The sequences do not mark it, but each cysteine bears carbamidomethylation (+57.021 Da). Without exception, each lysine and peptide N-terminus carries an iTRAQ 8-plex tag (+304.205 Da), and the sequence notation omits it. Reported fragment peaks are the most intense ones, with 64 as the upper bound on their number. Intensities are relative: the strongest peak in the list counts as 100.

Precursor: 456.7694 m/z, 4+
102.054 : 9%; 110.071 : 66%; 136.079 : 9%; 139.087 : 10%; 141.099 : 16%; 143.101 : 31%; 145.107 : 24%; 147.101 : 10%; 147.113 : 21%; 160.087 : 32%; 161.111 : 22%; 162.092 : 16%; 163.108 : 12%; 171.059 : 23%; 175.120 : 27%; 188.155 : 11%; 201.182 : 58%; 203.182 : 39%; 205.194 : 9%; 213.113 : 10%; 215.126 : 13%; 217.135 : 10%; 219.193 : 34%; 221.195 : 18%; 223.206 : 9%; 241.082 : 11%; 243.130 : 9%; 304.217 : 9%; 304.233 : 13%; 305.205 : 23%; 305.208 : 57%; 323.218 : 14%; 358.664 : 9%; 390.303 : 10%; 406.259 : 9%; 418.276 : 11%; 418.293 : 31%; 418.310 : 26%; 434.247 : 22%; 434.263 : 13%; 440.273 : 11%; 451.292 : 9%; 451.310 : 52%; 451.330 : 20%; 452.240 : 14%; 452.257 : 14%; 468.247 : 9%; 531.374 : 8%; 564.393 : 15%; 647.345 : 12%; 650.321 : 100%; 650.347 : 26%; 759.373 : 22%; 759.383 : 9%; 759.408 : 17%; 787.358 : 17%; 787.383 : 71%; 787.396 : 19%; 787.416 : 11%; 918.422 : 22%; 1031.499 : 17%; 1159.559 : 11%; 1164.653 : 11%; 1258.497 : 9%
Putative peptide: LLEGEEERLK
Confidence: probable
Alternatives: -
Calculated mass: 1823.0614 Da | Error: -7.1 ppm | Bond coverage: 5 of 9 | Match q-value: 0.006 | Precursor neutral mass: 1823.048 Da | Residues whose order the peaks leave open: G4-R8
Fragment assignments: 102.054 [immonium E], 305.208 [whole tag], 390.303 [a1], 418.293 [b1], 451.310 [y1], 452.257 [prec-H2O++++], 531.374 [b2], 564.393 [y2], 647.345 [y8++], 1164.653 [y7]

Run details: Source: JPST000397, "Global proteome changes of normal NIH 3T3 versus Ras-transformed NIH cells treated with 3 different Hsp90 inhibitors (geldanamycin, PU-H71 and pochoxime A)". The sample was prepared from Mus musculus. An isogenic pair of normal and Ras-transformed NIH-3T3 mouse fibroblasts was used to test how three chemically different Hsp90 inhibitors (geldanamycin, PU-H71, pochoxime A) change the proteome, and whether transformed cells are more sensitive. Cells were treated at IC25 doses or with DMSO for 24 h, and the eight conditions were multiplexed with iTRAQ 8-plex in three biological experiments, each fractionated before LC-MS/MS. The peptides result from digestion with trypsin. The data come from TripleTOF 5600.